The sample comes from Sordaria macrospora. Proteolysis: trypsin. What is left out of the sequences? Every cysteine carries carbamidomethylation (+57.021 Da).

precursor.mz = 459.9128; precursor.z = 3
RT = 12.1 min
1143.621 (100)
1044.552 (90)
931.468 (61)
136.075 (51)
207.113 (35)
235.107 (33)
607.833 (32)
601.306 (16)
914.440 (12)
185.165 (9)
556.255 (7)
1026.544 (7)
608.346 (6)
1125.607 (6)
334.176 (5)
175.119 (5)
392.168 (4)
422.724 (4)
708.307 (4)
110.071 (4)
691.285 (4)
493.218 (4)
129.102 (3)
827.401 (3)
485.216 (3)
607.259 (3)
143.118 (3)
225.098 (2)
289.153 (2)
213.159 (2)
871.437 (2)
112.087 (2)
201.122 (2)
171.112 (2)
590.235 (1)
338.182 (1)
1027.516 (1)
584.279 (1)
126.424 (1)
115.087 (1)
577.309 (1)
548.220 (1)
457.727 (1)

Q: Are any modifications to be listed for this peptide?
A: Negative.

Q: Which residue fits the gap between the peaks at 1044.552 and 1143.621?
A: The residue matching the gap of 99.069 is valine (V), residue mass 99.068.

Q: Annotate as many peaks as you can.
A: 175.119 y1 +R | 601.306 y6 | 422.724 y8^2 +SR | 931.468 y9 +S | 1044.552 y10 +I | 1143.621 y11 +V | 607.833 y12^2 +A | 235.107 b2 +YA | 334.176 b3 +V | 584.279 y6-NH3 | 914.440 y9-NH3 | 457.727 y9-NH3^2 | 1026.544 y10-H2O | 1125.607 y11-H2O | 207.113 a2 | 143.118 internal-AV-CO | 171.112 internal-AV | 185.165 internal-VI-CO | 201.122 internal-IS | 213.159 internal-VI | 112.087 immonium R-NH3 | 136.075 immonium Y

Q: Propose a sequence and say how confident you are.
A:
* YAVISSRPGQSGR [very strong, 99%]

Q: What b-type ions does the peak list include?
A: b2 and b3.

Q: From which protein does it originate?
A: 40S ribosomal protein S8 (SMACR_06264, A0A8S8ZEW7), residues 170 to 182.